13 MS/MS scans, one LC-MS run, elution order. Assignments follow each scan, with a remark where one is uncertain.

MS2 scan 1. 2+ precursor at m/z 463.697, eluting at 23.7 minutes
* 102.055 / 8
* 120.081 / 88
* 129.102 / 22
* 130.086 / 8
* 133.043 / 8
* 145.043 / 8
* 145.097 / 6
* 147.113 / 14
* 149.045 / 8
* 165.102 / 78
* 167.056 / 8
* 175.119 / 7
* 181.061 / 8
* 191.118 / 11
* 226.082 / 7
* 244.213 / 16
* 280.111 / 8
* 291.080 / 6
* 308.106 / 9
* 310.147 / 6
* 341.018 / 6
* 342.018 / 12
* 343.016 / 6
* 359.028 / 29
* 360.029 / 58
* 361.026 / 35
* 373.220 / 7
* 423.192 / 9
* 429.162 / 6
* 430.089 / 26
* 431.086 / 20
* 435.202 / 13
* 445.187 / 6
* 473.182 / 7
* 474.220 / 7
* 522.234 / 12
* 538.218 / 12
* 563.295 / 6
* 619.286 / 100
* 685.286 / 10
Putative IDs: {"FC[Carbamidomethyl]PSC[Carbamidomethyl]GAK": 0.80}
Precursor neutral mass: 925.379 Da
Ion assignments:
y1 147.113
y4 435.202
y5 522.234
y6 619.286
y6^2+ 310.147
b2 308.106
y1-H2O 129.102
y1-NH3 130.086
a2 280.111
int PSC[Carbamidomethyl]GA 473.182
Imm-F 120.081
Imm-C(cam) 133.043

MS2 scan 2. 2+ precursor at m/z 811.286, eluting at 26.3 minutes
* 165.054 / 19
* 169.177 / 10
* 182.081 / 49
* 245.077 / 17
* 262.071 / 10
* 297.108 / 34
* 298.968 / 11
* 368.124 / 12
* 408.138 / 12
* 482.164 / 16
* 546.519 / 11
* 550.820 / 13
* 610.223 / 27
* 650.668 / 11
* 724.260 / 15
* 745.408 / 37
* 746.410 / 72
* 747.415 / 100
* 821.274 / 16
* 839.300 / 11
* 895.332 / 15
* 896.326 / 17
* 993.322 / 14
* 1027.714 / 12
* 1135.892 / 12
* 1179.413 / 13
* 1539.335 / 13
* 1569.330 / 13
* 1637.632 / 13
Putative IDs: no confident match
Precursor neutral mass: 1620.557 Da

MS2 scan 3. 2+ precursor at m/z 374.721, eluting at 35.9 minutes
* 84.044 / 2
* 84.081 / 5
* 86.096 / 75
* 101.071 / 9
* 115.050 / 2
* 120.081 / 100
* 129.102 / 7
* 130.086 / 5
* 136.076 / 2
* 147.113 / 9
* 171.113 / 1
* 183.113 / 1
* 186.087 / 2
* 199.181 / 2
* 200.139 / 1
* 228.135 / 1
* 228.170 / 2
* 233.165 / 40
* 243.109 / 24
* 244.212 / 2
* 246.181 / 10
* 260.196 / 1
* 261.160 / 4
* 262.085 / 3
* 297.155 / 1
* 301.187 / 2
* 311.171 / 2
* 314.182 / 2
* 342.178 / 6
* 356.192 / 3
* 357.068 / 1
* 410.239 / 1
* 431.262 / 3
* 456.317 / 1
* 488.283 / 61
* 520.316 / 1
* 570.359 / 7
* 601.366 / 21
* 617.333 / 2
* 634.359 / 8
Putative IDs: {"FLGGQVK": 0.90}
Elemental formula: C35H57N9O9
Calculated monoisotopic mass: 747.4279 Da
Precursor neutral mass: 747.427 Da
Order not fixed by the main ion series: G4-Q5
Ion assignments:
y1 147.113
y2 246.181
y4 431.262
y5 488.283
y6 601.366
y6^2+ 301.187
b2 261.160
y1-H2O 129.102
y1-NH3 130.086
y2-H2O 228.170
a2 233.165
int GG 115.050
int LG 171.113
int GQ 186.087
int QV-CO 200.139
int QV 228.135
int GGQ 243.109
int GGQV 342.178
int LGGQ 356.192
Imm-Q-NH3 84.044
Imm-K-NH3 84.081
Imm-L/I 86.096
Imm-Q 101.071
Imm-F 120.081

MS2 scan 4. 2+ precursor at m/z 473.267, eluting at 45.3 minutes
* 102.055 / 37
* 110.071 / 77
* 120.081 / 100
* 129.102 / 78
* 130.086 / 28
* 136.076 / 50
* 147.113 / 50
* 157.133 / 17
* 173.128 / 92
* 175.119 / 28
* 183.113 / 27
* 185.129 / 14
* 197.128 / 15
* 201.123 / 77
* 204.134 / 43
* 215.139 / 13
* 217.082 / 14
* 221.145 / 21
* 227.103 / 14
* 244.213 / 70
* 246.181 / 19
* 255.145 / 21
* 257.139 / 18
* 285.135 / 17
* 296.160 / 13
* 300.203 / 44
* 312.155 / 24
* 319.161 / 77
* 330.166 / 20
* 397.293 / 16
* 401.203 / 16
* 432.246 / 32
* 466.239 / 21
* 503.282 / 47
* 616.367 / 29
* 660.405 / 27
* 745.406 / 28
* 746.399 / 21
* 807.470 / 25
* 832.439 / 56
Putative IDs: {"TDLINELK": 0.35, "TDIINELK": 0.35, "LSLEIENK": 0.05}
Precursor neutral mass: 944.519 Da
Ion assignments (best match):
y1 147.113
y4 503.282
y5 616.367
b2 217.082
b3 330.166
y1-H2O 129.102
y1-NH3 130.086
b3-H2O 312.155
Imm-E 102.055

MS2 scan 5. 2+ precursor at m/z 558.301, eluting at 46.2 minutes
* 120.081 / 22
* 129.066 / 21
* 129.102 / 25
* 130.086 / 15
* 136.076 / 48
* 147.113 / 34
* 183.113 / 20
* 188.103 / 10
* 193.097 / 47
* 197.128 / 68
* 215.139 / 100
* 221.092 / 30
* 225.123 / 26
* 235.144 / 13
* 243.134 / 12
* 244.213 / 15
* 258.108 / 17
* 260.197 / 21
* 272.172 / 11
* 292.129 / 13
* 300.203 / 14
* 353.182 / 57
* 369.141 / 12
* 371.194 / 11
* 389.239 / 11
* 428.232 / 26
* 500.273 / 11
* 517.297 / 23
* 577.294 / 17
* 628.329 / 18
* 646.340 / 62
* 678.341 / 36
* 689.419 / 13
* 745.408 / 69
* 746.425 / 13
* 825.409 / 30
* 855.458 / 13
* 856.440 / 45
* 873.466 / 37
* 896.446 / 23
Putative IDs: {"EIQVEQELK": 0.99}
Elemental formula: C48H82N12O18
Calculated monoisotopic mass: 1114.5870 Da
Source protein: Cortexillin II, putative (EHI_103430, C4LVI7)
Precursor neutral mass: 1114.587 Da
Order not fixed by the main ion series: E1-I2
Ion assignments:
y1 147.113
y2 260.197
y3 389.239
y4 517.297
y5 646.340
y6 745.408
y7 873.466
b2 243.134
b3 371.194
y1-H2O 129.102
y1-NH3 130.086
y4-NH3 500.273
y5-H2O 628.329
y7-H2O 855.458
y7-NH3 856.440
y7-H2O^2+ 428.232
b2-H2O 225.123
b3-H2O 353.182
a2 215.139
int EQ 258.108
Likely also present: GYAFTTTAER/2 at m/z 558.77, with b2 221.092, b3 292.129, y5 577.294, y6 678.341, y7 825.409, y8 896.446

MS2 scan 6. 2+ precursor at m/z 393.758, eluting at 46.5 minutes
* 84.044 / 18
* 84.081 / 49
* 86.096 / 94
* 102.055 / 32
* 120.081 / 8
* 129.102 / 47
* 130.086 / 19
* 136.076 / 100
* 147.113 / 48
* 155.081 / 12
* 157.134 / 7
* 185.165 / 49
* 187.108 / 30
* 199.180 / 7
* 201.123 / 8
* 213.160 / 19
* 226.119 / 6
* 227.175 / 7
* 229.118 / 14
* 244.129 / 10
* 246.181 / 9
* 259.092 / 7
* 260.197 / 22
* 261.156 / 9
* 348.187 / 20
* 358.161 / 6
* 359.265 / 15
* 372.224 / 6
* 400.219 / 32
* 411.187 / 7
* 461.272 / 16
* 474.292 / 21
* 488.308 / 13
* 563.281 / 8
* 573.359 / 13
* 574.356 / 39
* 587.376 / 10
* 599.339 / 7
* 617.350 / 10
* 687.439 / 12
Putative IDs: {"VLLLSNK": 0.98}
Elemental formula: C36H67N9O10
Calculated monoisotopic mass: 785.5011 Da
Source protein: Proteasome regulatory subunit, putative (EHI_136180, C4M298)
Precursor neutral mass: 785.501 Da
Order not fixed by the main ion series: none
Ion assignments:
y1 147.113
y2 261.156
y3 348.187
y4 461.272
y5 574.356
y6 687.439
b2 213.160
y1-H2O 129.102
y1-NH3 130.086
y2-NH3 244.129
a2 185.165
Imm-K-NH3 84.081
Imm-L/I 86.096

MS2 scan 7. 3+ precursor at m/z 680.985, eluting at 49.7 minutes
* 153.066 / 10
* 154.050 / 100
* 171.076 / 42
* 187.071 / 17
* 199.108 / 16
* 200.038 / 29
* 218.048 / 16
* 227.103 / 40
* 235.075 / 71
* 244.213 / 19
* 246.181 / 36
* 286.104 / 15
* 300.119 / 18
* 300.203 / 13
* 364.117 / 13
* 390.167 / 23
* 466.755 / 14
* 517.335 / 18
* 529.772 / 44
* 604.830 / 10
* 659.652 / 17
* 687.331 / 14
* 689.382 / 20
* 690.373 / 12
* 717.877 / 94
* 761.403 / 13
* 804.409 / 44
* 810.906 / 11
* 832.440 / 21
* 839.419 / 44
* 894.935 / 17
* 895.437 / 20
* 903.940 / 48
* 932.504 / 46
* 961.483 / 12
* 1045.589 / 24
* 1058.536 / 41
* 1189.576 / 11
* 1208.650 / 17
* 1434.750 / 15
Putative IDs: {"EENIFHEHTSEVERER": 0.50}
Precursor neutral mass: 2039.933 Da
Ion assignments: -

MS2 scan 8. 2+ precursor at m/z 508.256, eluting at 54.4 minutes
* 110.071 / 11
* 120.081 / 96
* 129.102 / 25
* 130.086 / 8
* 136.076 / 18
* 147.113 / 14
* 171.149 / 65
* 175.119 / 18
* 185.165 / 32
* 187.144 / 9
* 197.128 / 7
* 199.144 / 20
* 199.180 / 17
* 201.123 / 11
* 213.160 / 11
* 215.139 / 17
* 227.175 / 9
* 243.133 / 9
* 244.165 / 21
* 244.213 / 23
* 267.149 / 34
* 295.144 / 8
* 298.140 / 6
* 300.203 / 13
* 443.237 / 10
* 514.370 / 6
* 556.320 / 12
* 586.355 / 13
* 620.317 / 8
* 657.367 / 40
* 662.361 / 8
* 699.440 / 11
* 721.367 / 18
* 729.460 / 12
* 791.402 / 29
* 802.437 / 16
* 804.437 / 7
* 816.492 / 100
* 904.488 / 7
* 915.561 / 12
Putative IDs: {"FFTLQGM[Oxidation]R": 0.50}
Precursor neutral mass: 1014.497 Da
Ion assignments:
y1 175.119
y5 620.317
y6 721.367
b2 295.144
y4-CH4SO 443.237
y5-CH4SO 556.320
y6-CH4SO 657.367
y7-CH4SO 804.437
a2 267.149
Imm-F 120.081

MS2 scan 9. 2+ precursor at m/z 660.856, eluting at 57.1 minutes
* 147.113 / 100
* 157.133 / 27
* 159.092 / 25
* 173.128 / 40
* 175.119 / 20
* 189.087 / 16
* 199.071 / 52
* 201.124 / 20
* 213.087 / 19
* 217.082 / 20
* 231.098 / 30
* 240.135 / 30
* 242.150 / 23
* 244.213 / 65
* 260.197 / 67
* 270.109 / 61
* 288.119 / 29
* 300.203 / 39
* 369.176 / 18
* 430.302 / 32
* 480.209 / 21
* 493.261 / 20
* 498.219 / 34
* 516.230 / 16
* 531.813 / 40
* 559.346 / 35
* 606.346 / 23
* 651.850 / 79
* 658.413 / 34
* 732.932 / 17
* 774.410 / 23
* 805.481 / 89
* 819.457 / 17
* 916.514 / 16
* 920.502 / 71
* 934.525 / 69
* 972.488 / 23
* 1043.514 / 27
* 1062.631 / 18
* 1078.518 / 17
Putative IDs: {"DTAITNVLSTSAK": 0.95}
Elemental formula: C55H97N15O22
Calculated monoisotopic mass: 1319.6933 Da
Source protein: Variant sh3 domain containing protein (EHI_148050, C4LSX5)
Precursor neutral mass: 1319.697 Da
Order not fixed by the main ion series: D1-T2, N6-V7, S9-A12
Ion assignments:
y1 147.113
y5 493.261
y6 606.346
y8 819.457
y9 920.502
b2 217.082
b3 288.119
y2-NH3 201.124
b2-H2O 199.071
b3-H2O 270.109
a2 189.087
p-H2O^2+ 651.850
Likely also present: EEKEFVEGILK/2 at m/z 660.86, with y2 260.197, y4 430.302, b4 516.230, y5 559.346, y6 658.413, y7 805.481, y8 934.525

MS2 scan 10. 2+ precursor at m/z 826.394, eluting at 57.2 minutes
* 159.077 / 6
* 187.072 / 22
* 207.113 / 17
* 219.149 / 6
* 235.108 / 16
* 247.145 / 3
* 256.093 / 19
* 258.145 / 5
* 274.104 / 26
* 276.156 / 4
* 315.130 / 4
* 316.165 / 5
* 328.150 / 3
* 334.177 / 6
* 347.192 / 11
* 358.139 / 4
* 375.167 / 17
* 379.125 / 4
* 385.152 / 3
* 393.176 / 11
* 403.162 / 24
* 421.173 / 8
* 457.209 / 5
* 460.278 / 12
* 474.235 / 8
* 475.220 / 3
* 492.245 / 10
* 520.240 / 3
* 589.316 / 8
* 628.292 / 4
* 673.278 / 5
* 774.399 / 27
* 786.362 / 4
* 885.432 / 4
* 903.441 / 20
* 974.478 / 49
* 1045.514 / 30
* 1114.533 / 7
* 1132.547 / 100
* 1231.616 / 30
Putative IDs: no confident match
Precursor neutral mass: 1650.773 Da

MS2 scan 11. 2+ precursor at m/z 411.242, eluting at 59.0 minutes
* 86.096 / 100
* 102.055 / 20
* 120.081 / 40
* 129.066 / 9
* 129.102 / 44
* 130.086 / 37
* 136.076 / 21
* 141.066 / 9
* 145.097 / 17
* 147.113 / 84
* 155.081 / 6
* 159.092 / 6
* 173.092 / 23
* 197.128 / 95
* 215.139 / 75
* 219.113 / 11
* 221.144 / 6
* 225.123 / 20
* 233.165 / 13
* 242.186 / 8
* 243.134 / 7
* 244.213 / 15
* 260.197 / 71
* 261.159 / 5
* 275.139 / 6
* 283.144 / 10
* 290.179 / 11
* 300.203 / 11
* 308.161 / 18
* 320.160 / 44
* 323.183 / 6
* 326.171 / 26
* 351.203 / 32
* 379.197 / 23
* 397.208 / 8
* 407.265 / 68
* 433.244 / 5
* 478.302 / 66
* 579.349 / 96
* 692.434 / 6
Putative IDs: {"ELTAFLK": 0.98}
Elemental formula: C39H64N8O11
Calculated monoisotopic mass: 820.4695 Da
Source protein: EF-hand calcium-binding domain containing protein (EHI_173470, C4M6I6)
Precursor neutral mass: 820.469 Da
Order not fixed by the main ion series: none
Ion assignments:
y1 147.113
y2 260.197
y3 407.265
y4 478.302
y5 579.349
y5^2+ 290.179
y6 692.434
b2 243.134
y1-H2O 129.102
y1-NH3 130.086
y2-H2O 242.186
b2-H2O 225.123
b3-H2O 326.171
b4-H2O 397.208
a1 102.055
a2 215.139
int TA-CO 145.097
int TA-H2O 155.081
int TA 173.092
int AF 219.113
int FL-CO 233.165
int FL 261.159
int TAF 320.160
int LTAF 433.244
Imm-L/I 86.096
Imm-F 120.081

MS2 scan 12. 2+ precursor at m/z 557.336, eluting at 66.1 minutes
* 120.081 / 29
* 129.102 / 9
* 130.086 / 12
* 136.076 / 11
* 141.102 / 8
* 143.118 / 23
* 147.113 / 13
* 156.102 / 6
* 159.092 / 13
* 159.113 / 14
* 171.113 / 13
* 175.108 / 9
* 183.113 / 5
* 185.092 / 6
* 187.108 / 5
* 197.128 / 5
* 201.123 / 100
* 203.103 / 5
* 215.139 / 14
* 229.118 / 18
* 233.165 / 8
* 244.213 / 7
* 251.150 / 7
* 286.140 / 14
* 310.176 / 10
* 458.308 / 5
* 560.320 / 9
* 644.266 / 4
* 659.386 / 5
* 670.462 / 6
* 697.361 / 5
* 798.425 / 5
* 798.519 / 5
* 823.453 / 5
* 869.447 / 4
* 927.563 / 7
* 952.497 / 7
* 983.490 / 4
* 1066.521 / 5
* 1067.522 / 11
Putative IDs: {"SVEQIVAVIR": 0.85}
Elemental formula: C49H88N14O15
Calculated monoisotopic mass: 1112.6554 Da
Source protein: Thioredoxin domain-containing protein (EHI_072060, C4M611)
Precursor neutral mass: 1112.657 Da
Order not fixed by the main ion series: S1-V2, I5-V6, A7-R10
Ion assignments:
y4 458.308
y6 670.462
y7 798.519
y8 927.563
b2 187.108
a2 159.113
Likely also present: DLGLTTDEYVHLYK/3 at m/z 556.29, with y1 147.113, b2 229.118, b3 286.140, y2 310.176, y4 560.320, y5 659.386, y8 1066.521

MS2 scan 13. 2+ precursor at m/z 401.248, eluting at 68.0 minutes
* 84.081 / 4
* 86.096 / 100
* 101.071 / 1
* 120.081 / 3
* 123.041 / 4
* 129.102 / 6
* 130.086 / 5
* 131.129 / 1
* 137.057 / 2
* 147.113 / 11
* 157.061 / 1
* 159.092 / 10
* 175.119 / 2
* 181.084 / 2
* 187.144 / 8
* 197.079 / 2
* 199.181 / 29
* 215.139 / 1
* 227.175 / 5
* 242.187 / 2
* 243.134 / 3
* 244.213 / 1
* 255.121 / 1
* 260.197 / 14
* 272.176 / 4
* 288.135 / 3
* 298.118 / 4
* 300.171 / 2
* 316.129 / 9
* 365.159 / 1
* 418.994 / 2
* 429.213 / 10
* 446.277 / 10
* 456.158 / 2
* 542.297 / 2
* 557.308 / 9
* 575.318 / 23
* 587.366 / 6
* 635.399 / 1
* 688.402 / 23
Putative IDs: {"LIM[Oxidation]APLK": 0.30}
Precursor neutral mass: 800.481 Da
Ion assignments:
y1 147.113
y2 260.197
y5 575.318
y6 688.402
b2 227.175
b5 542.297
y1-H2O 129.102
y1-NH3 130.086
y2-H2O 242.187
a2 199.181
int M[Oxidation]AP 316.129
int IM[Oxidation]AP 429.213
Imm-K-NH3 84.081
Imm-L/I 86.096

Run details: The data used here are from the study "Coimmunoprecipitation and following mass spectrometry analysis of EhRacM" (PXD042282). The sample comes from Entamoeba histolytica HM-1:IMSS. Experimental condition: strain: HM-1:IMSS; material: trophozoites; genotype: HA-EhRacM overexpression; treatment: DSP crosslinking; medium: BIS medium; extract: anti-HA co-immunoprecipitation eluate. The protease here was trypsin. MS instrument: Orbitrap Fusion Lumos.